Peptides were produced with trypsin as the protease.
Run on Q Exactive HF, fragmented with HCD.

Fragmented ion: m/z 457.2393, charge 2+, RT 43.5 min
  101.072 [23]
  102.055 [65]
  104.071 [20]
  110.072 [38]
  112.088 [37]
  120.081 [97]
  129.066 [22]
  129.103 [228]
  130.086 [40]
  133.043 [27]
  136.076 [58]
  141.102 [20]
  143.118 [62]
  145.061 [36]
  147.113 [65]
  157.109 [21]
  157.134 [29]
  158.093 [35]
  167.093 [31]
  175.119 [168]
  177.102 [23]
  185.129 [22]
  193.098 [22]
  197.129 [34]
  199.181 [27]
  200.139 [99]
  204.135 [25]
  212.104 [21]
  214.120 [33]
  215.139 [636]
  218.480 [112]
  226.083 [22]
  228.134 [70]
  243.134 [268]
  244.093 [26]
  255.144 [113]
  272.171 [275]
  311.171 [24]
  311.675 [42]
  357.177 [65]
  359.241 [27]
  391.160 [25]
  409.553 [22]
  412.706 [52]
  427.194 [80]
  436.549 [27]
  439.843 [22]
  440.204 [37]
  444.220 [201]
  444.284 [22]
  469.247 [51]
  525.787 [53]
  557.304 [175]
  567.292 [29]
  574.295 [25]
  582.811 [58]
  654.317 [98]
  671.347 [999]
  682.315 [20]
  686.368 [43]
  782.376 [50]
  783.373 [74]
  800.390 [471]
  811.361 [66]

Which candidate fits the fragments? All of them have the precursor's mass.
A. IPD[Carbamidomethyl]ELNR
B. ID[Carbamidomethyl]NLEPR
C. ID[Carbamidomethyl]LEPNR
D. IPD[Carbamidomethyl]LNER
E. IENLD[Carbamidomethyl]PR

Option E: IENLD[Carbamidomethyl]PR. Matched ions (b and y): 2 for A, 3 for B, 2 for C, 2 for D and 8 for E.

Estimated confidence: strong
Ion assignments: 175.119 = y1, 272.171 = y2, 444.220 = y3, 557.304 = y4, 671.347 = y5, 800.390 = y6, 243.134 = b2, 357.177 = b3, 157.109 = y1-H2O, 158.093 = y1-NH3, 255.144 = y2-NH3, 427.194 = y3-NH3, 654.317 = y5-NH3, 782.376 = y6-H2O, 215.139 = a2, 200.139 = int(NL-CO), 226.083 = int(EN-H2O), 228.134 = int(NL), 244.093 = int(EN), 102.055 = immonium E, 112.088 = immonium R-NH3